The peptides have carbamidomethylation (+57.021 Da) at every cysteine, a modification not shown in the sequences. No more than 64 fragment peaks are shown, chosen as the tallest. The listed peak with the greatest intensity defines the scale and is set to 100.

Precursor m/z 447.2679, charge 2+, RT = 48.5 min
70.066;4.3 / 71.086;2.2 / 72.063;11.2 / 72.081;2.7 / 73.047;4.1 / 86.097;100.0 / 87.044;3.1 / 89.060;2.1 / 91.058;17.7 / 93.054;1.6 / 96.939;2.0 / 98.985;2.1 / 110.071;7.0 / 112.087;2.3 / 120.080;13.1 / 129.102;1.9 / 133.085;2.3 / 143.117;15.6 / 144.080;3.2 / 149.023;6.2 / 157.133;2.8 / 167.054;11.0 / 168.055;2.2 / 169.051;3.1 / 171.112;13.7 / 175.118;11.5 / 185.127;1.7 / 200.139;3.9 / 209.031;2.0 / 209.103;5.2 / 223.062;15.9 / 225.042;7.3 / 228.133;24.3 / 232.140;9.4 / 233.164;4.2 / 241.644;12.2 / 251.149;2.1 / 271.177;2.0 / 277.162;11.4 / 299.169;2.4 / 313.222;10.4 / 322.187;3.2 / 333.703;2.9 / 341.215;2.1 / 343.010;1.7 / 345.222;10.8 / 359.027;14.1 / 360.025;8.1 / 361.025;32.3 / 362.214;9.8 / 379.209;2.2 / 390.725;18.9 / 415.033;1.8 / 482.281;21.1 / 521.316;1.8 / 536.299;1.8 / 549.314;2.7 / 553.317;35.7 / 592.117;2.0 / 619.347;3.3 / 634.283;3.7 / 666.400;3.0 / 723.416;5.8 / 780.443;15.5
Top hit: LGGIAHLGR
Confidence in the match: 0.99
PTMs: none | Calculated mass: 892.5243 Da | Intensity explained: 65% | Cleavages seen: 8 of 8 | Organism: Nitrospira moscoviensis | Precursor neutral mass: 892.521 Da | Cleavage: one end was not made by the enzyme | Residues the ladder does not order: none
Matched peaks:
| m/z | ion |
|---|---|
| 175.118 | y1+ +R |
| 232.140 | y2+ +G |
| 345.222 | y3+ +L |
| 482.281 | y4+ +H |
| 241.644 | y4++ |
| 553.317 | y5+ +A |
| 277.162 | y5++ |
| 666.400 | y6+ +I |
| 333.703 | y6++ |
| 723.416 | y7+ +G |
| 362.214 | y7++ |
| 780.443 | y8+ +G |
| 390.725 | y8++ |
| 171.112 | b2+ +LG |
| 228.133 | b3+ +G |
| 341.215 | b4+ +I |
| 549.314 | b6+ +AH |
| 143.117 | a2+ |
| 200.139 | a3+ |
| 313.222 | a4+ |
| 521.316 | a6+ |
| 157.133 | int IA-CO |
| 185.127 | int IA |
| 209.103 | int AH |
| 251.149 | int HL |
| 299.169 | int GGIA |
| 322.187 | int IAH |
| 379.209 | int GIAH |
| 86.097 | imm. L/I |
| 110.071 | imm. H |
| 112.087 | imm. R-NH3 |

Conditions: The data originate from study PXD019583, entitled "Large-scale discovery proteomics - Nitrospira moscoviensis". The sample was obtained from Nitrospira moscoviensis. Sample conditions: run type: fraction series; strain: M-1; genome: NZ_CP011801.1; material: cells; medium: NOB mineral salts medium with nitrite; setting: membrane bioreactor, steady state; extract: soluble protein fraction, high pH reversed-phase fractionated; fraction: high pH fraction 7. Digestion enzyme: trypsin. What were the spectra measured on? Q Exactive.